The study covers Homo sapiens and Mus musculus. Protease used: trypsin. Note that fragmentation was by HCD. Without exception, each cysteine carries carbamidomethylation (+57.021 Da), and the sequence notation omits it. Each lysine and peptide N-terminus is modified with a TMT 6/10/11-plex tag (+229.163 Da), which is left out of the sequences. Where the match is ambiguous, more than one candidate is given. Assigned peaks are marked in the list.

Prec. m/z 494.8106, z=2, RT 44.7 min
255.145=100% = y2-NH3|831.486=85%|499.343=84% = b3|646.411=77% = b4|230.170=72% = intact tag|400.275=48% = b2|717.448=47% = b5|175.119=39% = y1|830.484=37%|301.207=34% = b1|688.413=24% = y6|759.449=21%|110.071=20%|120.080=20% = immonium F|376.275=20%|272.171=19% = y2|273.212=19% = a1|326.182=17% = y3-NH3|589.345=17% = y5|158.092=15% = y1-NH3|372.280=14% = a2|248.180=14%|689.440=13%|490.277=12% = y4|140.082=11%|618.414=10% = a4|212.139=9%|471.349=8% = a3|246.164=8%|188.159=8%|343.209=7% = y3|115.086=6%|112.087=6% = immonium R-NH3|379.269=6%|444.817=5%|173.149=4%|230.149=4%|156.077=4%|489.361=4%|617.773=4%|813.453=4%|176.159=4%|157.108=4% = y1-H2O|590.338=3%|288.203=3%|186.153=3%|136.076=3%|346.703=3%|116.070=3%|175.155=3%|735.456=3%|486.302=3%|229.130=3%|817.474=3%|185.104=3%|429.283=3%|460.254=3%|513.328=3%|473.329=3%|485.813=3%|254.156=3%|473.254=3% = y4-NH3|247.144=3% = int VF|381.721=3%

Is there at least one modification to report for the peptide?
Nope.

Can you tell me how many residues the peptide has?
7 residues long.

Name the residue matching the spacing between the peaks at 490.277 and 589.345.
For a gap of 99.068, the match is valine (V), with residue mass 99.068.

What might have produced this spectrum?
1. AVVFAPR (0.99)